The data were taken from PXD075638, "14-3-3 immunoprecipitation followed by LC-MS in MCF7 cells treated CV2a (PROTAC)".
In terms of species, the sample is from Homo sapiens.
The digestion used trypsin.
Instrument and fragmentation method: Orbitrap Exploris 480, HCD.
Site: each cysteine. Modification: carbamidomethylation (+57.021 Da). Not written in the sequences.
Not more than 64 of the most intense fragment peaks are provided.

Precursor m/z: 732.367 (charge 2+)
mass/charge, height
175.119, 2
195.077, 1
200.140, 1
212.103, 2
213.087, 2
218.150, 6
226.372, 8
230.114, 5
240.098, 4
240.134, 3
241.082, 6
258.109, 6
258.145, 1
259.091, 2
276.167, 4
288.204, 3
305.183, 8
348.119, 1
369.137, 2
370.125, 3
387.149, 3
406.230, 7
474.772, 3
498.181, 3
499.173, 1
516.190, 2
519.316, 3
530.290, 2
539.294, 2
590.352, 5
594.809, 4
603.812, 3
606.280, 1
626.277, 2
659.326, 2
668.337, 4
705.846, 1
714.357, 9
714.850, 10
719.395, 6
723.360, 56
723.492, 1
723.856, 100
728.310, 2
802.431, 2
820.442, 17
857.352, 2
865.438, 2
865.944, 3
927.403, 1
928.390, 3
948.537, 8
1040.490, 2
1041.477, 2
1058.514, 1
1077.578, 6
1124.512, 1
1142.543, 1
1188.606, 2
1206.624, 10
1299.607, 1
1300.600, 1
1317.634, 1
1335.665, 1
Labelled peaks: 218.150 = y2, 305.183 = y3, 406.230 = y4, 519.316 = y5, 590.352 = y6, 719.395 = y7, 820.442 = y8, 948.537 = y9, 474.772 = y9(2+), 1077.578 = y10, 539.294 = y10(2+), 1206.624 = y11, 603.812 = y11(2+), 1335.665 = y12, 668.337 = y12(2+), 258.109 = b2, 387.149 = b3, 516.190 = b4, 200.140 = y2-18, 802.431 = y8-18, 530.290 = y10-18(2+), 1188.606 = y11-18, 594.809 = y11-18(2+), 659.326 = y12-18(2+), 240.098 = b2-18, 241.082 = b2-17, 369.137 = b3-18, 370.125 = b3-17, 498.181 = b4-18, 626.277 = b5-18, 728.310 = b6-17, 857.352 = b7-17, 927.403 = b8-18, 928.390 = b8-17, 1040.490 = b9-18, 1041.477 = b9-17, 1299.607 = b12-18, 1300.600 = b12-17, 230.114 = a2, 723.360 = precursor-18(2+), 723.856 = precursor-17(2+), 240.134 = internal EK-18, 258.145 = internal EK, 259.091 = internal EE
Suggested sequence: QEEEKTEALTSAK - 99%
PTMs: none; Formula: C60H102N16O26; Monoisotopic mass: 1462.7151 Da; Cleavages seen: 11 of 12; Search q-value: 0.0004; Precursor neutral mass: 1462.719 Da; Termini: one end was not made by the enzyme; Residues the ladder does not order: A12-K13